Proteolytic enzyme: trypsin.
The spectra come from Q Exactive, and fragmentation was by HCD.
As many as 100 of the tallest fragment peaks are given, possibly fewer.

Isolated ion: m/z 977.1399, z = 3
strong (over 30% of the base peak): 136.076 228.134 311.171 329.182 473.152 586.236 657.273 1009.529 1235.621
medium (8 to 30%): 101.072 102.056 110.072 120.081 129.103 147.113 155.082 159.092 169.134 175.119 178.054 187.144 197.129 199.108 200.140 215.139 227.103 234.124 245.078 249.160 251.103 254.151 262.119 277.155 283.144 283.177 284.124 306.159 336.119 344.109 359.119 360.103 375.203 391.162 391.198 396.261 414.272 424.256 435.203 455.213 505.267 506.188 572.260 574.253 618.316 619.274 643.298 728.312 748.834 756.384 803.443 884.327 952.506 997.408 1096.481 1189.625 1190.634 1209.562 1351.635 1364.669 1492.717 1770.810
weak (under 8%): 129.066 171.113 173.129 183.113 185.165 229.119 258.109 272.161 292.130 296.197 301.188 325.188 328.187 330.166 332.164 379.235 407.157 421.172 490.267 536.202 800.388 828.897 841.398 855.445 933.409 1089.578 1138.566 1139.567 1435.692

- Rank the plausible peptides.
  - GGLTIDENFLVDYGAEPEGPVLAHEMR, probability 99%

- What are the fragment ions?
  y11 (1235.621) | b4-H2O (311.171) | immonium Y (136.076) | b4 (329.182) | b3 (228.134) | y9 (1009.529) | y5 (643.298) | y11^2 (618.316) | int LT (215.139) | y1 (175.119) | immonium F (120.081) | y4 (572.260) | int LT-CO (187.144) | y2 (306.159) | int DENF (506.188) | y8 (952.506) | a3 (200.140) | int EP (227.103) | int DEN (359.119) | y14 (1492.717) | int DE (245.078) | y6 (756.384) | b5-H2O (424.256) | int PV (197.129) | int DYG (336.119) | immonium E (102.056) | int NFL (375.203) | y3 (435.203) | int GPV (254.151) | y9^2 (505.267) | y12 (1364.669) | int EP-CO (199.108) | int PV-CO (169.134) | int GA-CO (101.072) | y24^2 (1351.635) | y16 (1770.810) | int NF (262.119) | int PEG (284.124) | int NF-CO (234.124) | immonium H (110.072) | int GP (155.082) | int ENF (391.162) | int DYGA (407.157) | a4 (301.188) | int LVD (328.187) | y10+i (1139.567) | y10 (1138.566) | int GAE (258.109) | int YGAE (421.172) | int ID (229.119) | b8 (800.388) | int TID (330.166) | int GLT (272.161) | int GL (171.113) | y13 (1435.692) | int GA (129.066) | int YGA (292.130) | y7 (855.445)